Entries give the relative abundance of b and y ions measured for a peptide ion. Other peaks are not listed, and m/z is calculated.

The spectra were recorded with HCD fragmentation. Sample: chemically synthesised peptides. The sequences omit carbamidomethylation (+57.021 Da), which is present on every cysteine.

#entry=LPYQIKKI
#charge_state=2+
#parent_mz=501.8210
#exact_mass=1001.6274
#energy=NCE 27
Peak,m/e,rel. int.,Annotation
1,889.551,280,y7+
2,792.498,222,y6+
3,629.434,185,y5+
4,445.279,1000,y7++
5,436.274,101,b7++
6,396.753,168,y6++
7,260.197,107,y2+
8,132.102,130,y1+

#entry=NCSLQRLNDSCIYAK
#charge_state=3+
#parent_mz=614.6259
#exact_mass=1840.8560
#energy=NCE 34
Peak,m/e,rel. int.,Annotation
1,1188.543,77,b10+
2,970.430,145,y8+
3,864.414,172,y14++
4,856.387,215,y7+
5,784.398,1000,y13++
6,759.357,74,b6+
7,741.360,543,y6+
8,740.882,385,y12++
9,684.340,407,y11++
10,654.328,207,y5+
11,620.311,368,y10++
12,494.297,118,y4+
13,381.213,534,y3+
14,362.113,89,b3+
15,275.081,388,b2+
16,218.150,439,y2+
17,147.113,964,y1+

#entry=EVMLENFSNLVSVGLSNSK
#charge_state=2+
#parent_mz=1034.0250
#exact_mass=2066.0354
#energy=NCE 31
Peak,m/e,rel. int.,Annotation
1,1707.891,30,y16+
2,1594.807,135,y15+
3,1465.765,206,y14+
4,1363.656,8,b12+
5,1351.722,167,y13+
6,1276.624,11,b11+
7,1204.653,414,y12+
8,1177.556,89,b10+
9,1117.621,165,y11+
10,1064.472,10,b9+
11,1003.578,148,y10+
12,950.429,20,b8+
13,890.494,392,y9+
14,863.397,76,b7+
15,791.426,1000,y8+
16,716.328,39,b6+
17,704.394,280,y7+
18,605.325,977,y6+
19,602.285,80,b5+
20,548.304,133,y5+
21,473.243,105,b4+
22,435.220,394,y4+
23,360.159,401,b3+
24,348.188,152,y3+
25,234.145,99,y2+
26,229.118,480,b2+
27,147.113,31,y1+

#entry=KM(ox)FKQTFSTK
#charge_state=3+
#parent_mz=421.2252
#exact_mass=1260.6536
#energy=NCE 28
Peak,m/e,rel. int.,Annotation
1,839.462,87,y7+
2,711.367,262,y6+
3,679.360,35,b5+
4,583.309,1000,y5+
5,567.287,425,y9++
6,558.281,55,b9++
7,551.301,254,b4+
8,507.758,26,b8++
9,493.769,218,y8++
10,482.261,621,y4+
11,464.241,106,b7++
12,423.206,280,b3+
13,420.235,101,y7++
14,390.707,54,b6++
15,356.187,28,y6++
16,340.183,85,b5++
17,335.193,589,y3+
18,292.158,28,y5++
19,276.138,70,b2+
20,248.160,266,y2+
21,241.634,27,y4++
22,212.107,19,b3++
23,147.113,431,y1+